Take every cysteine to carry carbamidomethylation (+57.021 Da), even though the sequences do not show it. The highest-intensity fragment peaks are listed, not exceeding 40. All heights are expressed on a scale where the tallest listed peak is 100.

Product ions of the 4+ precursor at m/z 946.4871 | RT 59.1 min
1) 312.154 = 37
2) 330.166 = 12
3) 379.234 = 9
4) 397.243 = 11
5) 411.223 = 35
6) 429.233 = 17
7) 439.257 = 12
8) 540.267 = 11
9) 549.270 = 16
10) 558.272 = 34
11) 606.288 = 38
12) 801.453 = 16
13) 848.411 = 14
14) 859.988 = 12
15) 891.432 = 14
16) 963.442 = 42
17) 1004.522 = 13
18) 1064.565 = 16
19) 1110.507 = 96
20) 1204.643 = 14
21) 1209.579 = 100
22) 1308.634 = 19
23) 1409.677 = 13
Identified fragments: {"1209.579": "y10", "1110.507": "y9", "963.442": "y8", "606.288": "y5", "312.154": "b3-H2O", "411.223": "b4-H2O", "558.272": "b5", "1308.634": "y11", "429.233": "b4", "549.270": "y4", "848.411": "y7", "1409.677": "y12", "439.257": "internal PVIE", "330.166": "b3", "540.267": "b5-H2O", "397.243": "internal PVTV"}
Candidates, best first:
  ETVVEPVTVPQPEKVESPVIESTVVFDELGDTWK, probability 90%
Bonds covered: 11 of 33; Protein's organism: Nezara viridula; Precursor neutral mass: 3781.919 Da; Stretches of unproven order: E1-V3, P6-S22, E28-L29, D31-K34

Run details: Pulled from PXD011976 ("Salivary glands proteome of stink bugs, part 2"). The material is from Nezara viridula. Conditions of this sample: material: salivary glands; sex and stage: mature female; extract: soluble protein extract, trypsin digest. The peptides result from digestion with trypsin. Analysis was carried out on Q Exactive Plus.